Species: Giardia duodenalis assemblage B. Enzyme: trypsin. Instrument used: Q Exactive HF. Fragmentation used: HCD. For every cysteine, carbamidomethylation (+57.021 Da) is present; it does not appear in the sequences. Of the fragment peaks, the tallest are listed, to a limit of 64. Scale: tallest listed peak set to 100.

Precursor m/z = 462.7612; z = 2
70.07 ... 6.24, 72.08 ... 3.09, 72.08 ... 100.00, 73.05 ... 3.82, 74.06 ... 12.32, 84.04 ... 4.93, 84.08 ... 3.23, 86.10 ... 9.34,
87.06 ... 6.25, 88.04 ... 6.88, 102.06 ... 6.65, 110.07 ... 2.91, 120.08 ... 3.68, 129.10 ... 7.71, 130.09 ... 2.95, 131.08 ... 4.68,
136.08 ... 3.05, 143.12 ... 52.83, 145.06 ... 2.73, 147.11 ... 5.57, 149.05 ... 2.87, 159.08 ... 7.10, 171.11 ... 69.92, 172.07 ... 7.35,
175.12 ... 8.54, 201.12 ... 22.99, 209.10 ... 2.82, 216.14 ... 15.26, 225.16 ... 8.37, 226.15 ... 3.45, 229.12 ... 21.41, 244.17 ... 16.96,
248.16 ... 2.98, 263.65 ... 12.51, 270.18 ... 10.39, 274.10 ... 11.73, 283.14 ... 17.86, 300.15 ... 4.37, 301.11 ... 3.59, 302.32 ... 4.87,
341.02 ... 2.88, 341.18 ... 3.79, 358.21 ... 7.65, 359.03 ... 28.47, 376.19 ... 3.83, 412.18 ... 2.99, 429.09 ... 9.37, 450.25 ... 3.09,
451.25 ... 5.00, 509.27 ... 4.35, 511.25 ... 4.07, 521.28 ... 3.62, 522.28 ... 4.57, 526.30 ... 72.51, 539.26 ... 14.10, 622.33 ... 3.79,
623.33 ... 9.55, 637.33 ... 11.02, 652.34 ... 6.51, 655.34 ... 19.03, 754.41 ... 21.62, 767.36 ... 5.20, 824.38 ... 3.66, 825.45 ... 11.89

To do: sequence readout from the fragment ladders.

The precursor has m/z 462.7612 and charge 2+, which gives a neutral mass of 923.508 Da.

y series, C-terminal residue first, counted from water plus a proton (19.018):
y1 147.11: +128.09 = K
y2 244.17: +97.06 = P
y3 358.21: +114.04 = N
y5 526.30: +168.09 = a mass that would fit A + P
y6 655.34: +129.04 = E
y7 754.41: +99.07 = V
y8 825.45: +71.04 = A
From the last y ion to the whole peptide (MH+): 99.07 = V

In the b series, reading runs from the N-terminus and begins at a proton (1.007):
b2 171.11: +170.10 = a mass that would fit A + V, or G + L/I
b3 270.18: +99.07 = V

What the steps support is VAVE(168.09 Da)NPK; they leave the rest open.

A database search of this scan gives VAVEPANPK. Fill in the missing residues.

- PA: calculated 168.090, observed 168.09
The peptide's calculated mass is 923.508 Da.

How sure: 99%
Matched peaks:
m/z 70.07: imm. P
m/z 72.08: imm. V
m/z 84.04: imm. E-H2O
m/z 84.08: imm. K-NH3
m/z 87.06: imm. N
m/z 102.06: imm. E
m/z 129.10: y1-H2O
m/z 130.09: y1-NH3
m/z 143.12: a2
m/z 147.11: y1
m/z 171.11: b2
m/z 201.12: internal-VE-CO
m/z 226.15: y2-H2O
m/z 229.12: internal-VE
m/z 244.17: y2
m/z 263.65: y5++
m/z 270.18: b3
m/z 283.14: internal-PAN
m/z 300.15: internal-AVE
m/z 341.18: y3-NH3
m/z 358.21: y3
m/z 412.18: internal-EPAN
m/z 509.27: y5-NH3
m/z 526.30: y5
m/z 637.33: y6-H2O
m/z 655.34: y6
m/z 754.41: y7
m/z 825.45: y8